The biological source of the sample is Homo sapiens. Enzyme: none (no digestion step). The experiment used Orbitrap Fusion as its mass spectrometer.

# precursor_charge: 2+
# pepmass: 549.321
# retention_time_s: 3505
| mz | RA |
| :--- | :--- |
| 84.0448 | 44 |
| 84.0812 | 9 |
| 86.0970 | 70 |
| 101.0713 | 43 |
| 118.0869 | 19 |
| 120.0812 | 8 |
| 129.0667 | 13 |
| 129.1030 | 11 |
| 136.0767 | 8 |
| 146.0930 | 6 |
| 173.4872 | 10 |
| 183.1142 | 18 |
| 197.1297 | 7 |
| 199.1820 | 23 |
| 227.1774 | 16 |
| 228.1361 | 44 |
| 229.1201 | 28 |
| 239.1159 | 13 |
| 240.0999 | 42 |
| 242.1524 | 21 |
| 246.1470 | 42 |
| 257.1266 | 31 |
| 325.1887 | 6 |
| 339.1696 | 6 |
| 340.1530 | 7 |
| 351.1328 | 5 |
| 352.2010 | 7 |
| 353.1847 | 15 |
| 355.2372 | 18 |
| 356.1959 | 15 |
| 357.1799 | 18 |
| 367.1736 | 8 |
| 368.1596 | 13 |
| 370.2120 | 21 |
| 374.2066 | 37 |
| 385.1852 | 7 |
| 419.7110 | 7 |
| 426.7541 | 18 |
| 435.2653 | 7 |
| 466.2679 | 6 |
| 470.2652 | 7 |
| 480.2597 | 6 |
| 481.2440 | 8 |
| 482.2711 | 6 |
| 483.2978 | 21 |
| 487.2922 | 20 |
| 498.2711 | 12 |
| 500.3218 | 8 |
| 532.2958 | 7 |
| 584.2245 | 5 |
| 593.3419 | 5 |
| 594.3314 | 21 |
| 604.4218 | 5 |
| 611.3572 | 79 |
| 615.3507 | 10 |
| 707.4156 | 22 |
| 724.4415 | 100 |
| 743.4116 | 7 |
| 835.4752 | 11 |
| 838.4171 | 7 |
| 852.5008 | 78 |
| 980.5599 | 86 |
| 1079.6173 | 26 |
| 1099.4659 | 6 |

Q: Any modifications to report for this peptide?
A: No modification to report.

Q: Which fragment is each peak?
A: 118.0869 (y1 +V) | 246.1470 (y2 +Q) | 374.2066 (y3 +Q) | 487.2922 (y4 +I) | 615.3507 (y5 +Q) | 743.4116 (y6 +Q) | 227.1774 (b2 +LL) | 355.2372 (b3 +Q) | 483.2978 (b4 +Q) | 611.3572 (b5 +Q) | 724.4415 (b6 +I) | 852.5008 (b7 +Q) | 980.5599 (b8 +Q) | 228.1361 (y2-H2O) | 229.1201 (y2-NH3) | 356.1959 (y3-H2O) | 357.1799 (y3-NH3) | 470.2652 (y4-NH3) | 466.2679 (b4-NH3) | 593.3419 (b5-H2O) | 594.3314 (b5-NH3) | 707.4156 (b6-NH3) | 835.4752 (b7-NH3) | 199.1820 (a2) | 242.1524 (int LQ) | 257.1266 (int QQ) | 370.2120 (int LQQ) | 385.1852 (int QQQ) | 498.2711 (int LQQQ) | 84.0448 (Imm-Q-NH3) | 86.0970 (Imm-L/I) | 101.0713 (Imm-Q)

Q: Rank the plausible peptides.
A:
1. LLQQQIQQV [high, 99%]

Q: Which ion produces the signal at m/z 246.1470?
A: mz=246.1470; ion=y2; description=the last 2 residues (QV), charge 1+